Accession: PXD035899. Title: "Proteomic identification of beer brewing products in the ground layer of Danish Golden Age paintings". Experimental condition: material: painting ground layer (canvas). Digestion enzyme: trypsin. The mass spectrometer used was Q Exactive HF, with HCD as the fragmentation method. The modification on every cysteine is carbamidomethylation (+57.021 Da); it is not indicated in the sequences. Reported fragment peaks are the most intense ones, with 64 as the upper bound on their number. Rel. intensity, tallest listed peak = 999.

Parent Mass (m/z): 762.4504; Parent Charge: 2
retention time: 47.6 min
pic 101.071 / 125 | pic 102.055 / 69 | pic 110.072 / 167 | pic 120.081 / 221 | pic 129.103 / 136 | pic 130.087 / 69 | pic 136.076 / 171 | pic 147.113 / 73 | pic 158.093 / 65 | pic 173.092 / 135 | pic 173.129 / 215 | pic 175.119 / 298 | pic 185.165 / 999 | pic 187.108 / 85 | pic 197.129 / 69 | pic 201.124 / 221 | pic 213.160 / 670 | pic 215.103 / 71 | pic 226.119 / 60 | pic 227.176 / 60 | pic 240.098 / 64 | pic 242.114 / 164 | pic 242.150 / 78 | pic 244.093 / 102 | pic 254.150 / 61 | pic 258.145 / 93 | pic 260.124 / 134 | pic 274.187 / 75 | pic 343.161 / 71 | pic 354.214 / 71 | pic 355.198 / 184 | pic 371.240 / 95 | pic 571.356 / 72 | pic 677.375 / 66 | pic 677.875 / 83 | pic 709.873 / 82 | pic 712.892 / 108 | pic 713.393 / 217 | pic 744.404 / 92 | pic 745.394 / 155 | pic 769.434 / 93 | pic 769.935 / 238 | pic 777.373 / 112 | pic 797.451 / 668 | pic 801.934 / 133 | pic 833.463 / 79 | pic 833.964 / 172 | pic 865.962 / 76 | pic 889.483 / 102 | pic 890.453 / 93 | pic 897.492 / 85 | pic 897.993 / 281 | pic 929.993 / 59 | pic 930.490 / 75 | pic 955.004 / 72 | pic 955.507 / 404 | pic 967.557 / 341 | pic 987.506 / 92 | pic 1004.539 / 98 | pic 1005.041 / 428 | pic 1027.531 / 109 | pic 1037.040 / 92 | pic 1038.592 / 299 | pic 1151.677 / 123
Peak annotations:
175.119,y1 +R
274.187,y2 +V
371.240,y3 +P
571.356,y5 +TV
797.451,y7 +PE
967.557,y9 +GI
1038.592,y10 +A
1151.677,y11 +L
173.092,b2 +TA
260.124,b3 +S
158.093,y1-NH3
354.214,y3-NH3
242.114,b3-H2O
355.198,b4-H2O
242.150,internal LAG
102.055,immonium E
Top candidate: TASLLAGIPETVPVR
Confidence in the match: confident
Other possibilities: none close
PTMs: none
Explained intensity: 28%
Precursor neutral mass: 1522.886 Da